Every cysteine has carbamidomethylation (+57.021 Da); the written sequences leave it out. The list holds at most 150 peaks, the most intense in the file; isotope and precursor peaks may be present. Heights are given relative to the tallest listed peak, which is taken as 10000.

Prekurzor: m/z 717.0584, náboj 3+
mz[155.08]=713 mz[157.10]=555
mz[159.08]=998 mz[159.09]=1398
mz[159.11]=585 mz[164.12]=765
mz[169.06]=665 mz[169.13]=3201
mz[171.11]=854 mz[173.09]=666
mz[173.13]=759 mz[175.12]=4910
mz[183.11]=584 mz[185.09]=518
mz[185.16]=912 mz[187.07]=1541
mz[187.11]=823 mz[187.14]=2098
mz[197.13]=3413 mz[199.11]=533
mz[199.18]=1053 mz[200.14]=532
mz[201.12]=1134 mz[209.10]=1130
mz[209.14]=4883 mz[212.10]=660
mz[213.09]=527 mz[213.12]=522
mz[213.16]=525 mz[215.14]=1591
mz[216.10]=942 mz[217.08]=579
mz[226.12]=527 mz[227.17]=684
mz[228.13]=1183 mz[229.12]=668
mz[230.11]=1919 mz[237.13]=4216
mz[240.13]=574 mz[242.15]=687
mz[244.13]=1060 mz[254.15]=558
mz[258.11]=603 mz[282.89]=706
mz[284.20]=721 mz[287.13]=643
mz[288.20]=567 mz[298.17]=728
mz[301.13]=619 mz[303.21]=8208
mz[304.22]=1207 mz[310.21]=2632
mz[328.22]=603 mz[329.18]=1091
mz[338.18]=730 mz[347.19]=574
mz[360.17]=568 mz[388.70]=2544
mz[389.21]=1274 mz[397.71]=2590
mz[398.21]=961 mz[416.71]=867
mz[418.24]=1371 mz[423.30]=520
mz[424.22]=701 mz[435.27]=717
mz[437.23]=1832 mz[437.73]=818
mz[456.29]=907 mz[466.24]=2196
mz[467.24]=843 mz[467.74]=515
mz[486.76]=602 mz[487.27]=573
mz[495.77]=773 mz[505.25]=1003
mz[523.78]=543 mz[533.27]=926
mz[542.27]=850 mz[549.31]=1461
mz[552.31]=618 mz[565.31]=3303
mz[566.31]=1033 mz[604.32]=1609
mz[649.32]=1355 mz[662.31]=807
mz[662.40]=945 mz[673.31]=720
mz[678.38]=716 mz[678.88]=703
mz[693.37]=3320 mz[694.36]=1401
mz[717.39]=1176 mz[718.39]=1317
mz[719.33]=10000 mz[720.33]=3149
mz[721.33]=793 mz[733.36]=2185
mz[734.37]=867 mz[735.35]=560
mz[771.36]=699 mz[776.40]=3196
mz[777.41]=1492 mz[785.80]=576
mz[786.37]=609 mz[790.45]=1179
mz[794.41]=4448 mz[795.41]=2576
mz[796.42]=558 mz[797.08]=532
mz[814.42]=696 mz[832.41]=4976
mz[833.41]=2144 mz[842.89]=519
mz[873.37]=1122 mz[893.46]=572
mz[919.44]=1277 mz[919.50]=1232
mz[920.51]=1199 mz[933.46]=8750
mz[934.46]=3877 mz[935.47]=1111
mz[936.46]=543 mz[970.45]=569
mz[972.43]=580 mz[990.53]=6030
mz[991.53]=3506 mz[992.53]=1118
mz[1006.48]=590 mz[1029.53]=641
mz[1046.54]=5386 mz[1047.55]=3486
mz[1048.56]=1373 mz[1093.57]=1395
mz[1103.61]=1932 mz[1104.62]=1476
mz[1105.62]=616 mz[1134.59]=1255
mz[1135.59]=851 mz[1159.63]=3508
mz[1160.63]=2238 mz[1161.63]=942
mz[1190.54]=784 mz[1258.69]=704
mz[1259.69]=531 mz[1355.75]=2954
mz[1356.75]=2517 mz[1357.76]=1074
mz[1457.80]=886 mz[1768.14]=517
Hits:
1. HVTQVQTPVLLTLGEDDKR (confidence 99%)
Modified residues: none; Precursor error: -0.2 ppm; Matched intensity: 76%; Backbone bonds with an ion: 17 of 18; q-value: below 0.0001; Protein: Acylamino-acid-releasing enzyme (apeh, A0A671UZN5)
Peaks accounted for:
| m/z | ion |
|---|---|
| 159.08 | internal GE-CO |
| 169.06 | internal GE-H2O |
| 169.13 | internal PV-CO |
| 171.11 | internal LG |
| 173.13 | internal VT-CO |
| 175.12 | y1 |
| 183.11 | internal VT-H2O |
| 185.16 | internal VL-CO |
| 187.07 | internal GE |
| 187.14 | internal LT-CO |
| 197.13 | internal PV |
| 199.11 | internal TP |
| 199.18 | internal LL-CO |
| 200.14 | internal QV-CO |
| 201.12 | internal VT |
| 209.14 | a2 |
| 212.10 | internal TQ-H2O |
| 213.16 | internal VL |
| 215.14 | internal LT |
| 227.17 | internal LL |
| 228.13 | internal QV |
| 230.11 | internal TQ |
| 237.13 | b2 |
| 244.13 | internal DK |
| 298.17 | internal TPV |
| 303.21 | y2 |
| 304.22 | y2 isotope |
| 310.21 | internal PVL |
| 328.22 | internal LLT |
| 329.18 | internal VTQ |
| 338.18 | b3 |
| 347.19 | b6++ |
| 360.17 | y6++ |
| 388.70 | b7-H2O++ |
| 389.21 | b7-H2O++ isotope |
| 397.71 | b7++ |
| 398.21 | b7++ isotope |
| 416.71 | y7++ |
| 418.24 | y3 |
| 423.30 | internal PVLL |
| 437.23 | b8-H2O++ |
| 437.73 | b8-H2O++ isotope |
| 466.24 | b4 |
| 486.76 | b9-H2O++ |
| 487.27 | b9-H2O++ isotope |
| 495.77 | b9++ |
| 523.78 | y9++ |
| 533.27 | y4 |
| 552.31 | b10++ |
| 565.31 | b5 |
| 566.31 | b5 isotope |
| 662.31 | y5 |
| 678.38 | y12++ |
| 678.88 | y12++ isotope |
| 693.37 | b6 |
| 694.36 | b6 isotope |
| 719.33 | y6 |
| 720.33 | y6 isotope |
| 721.33 | y6 2nd isotope |
| 776.40 | b7-H2O |
| 777.41 | b7-H2O isotope |
| 794.41 | b7 |
| 795.41 | b7 isotope |
| 796.42 | b7 2nd isotope |
| 832.41 | y7 |
| 833.41 | y7 isotope |
| 933.46 | y8 |
| 934.46 | y8 isotope |
| 935.47 | y8 2nd isotope |
| 990.53 | b9 |
| 991.53 | b9 isotope |
| 992.53 | b9 2nd isotope |
| 1046.54 | y9 |
| 1047.55 | y9 isotope |
| 1048.56 | y9 2nd isotope |
| 1103.61 | b10 |
| 1104.62 | b10 isotope |
| 1105.62 | b10 2nd isotope |
| 1159.63 | y10 |
| 1160.63 | y10 isotope |
| 1161.63 | y10 2nd isotope |
| 1258.69 | y11 |
| 1259.69 | y11 isotope |
| 1355.75 | y12 |
| 1356.75 | y12 isotope |
| 1357.76 | y12 2nd isotope |

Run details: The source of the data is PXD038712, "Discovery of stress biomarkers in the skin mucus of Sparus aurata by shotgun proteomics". Sample species: Sparus aurata. Recorded for this sample: material: skin mucus; treatment: repeated net-handling. The protease used was trypsin. Note that the instrument was Q Exactive.